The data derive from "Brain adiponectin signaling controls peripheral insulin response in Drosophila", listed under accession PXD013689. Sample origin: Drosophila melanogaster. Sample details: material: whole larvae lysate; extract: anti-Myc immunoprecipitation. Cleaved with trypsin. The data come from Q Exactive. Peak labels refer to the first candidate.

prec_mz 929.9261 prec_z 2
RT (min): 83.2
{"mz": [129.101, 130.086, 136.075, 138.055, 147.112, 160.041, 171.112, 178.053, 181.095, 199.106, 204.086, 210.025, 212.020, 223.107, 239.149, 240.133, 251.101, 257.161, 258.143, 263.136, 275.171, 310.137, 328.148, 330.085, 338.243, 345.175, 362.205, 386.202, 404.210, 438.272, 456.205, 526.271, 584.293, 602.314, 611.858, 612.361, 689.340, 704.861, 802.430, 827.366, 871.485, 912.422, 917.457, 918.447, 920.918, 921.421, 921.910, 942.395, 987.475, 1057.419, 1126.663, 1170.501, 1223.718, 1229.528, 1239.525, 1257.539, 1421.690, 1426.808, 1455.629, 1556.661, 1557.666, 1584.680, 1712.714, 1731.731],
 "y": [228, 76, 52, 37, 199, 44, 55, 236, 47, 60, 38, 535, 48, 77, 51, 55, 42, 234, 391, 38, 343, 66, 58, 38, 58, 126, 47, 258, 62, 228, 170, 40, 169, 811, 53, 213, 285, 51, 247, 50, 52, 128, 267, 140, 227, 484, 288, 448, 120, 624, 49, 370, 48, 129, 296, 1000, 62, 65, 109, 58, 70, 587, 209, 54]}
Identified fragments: {"y(1)+ +K": 147.112, "y(2)+ +Q": 275.171, "y(3)+ +E": 404.210, "y(5)+ +PT": 602.314, "y(6)+ +S": 689.340, "y(7)+ +L": 802.430, "y(8)+ +D": 917.457, "b(2)+ +SY": 251.101, "b(7)+": 827.366, "b(8)+ +D": 942.395, "b(9)+ +D": 1057.419, "b(10)+ +L": 1170.501, "b(11)+ +S": 1257.539, "b(13)+ +PT": 1455.629, "b(14)+ +E": 1584.680, "b(15)+ +Q": 1712.714, "y(1)-H2O+": 129.101, "y(1)-NH3+": 130.086, "y(2)-H2O+": 257.161, "y(2)-NH3+": 258.143, "y(3)-H2O+": 386.202, "y(5)-H2O+": 584.293, "b(11)-H2O+": 1239.525, "a(2)+": 223.107, "a(3)+": 310.137, "precursor-H2O++": 920.918, "precursor-NH3++": 921.421, "PT-CO internal": 171.112, "PT-H2O internal": 181.095, "PT internal": 199.106, "PTE internal": 328.148, "PTEQ internal": 456.205, "Y immonium": 136.075}
Best hit: SYSGREFDDLSPTEQK
Reliability: near certain, 99%
PTMs: none
Matched intensity: 73%
Backbone bonds with an ion: 9 of 15
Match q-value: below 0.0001
From protein: Calcium-transporting ATPase sarcoplasmic/endoplasmic reticulum type (SERCA, P22700)
Organism: Drosophila melanogaster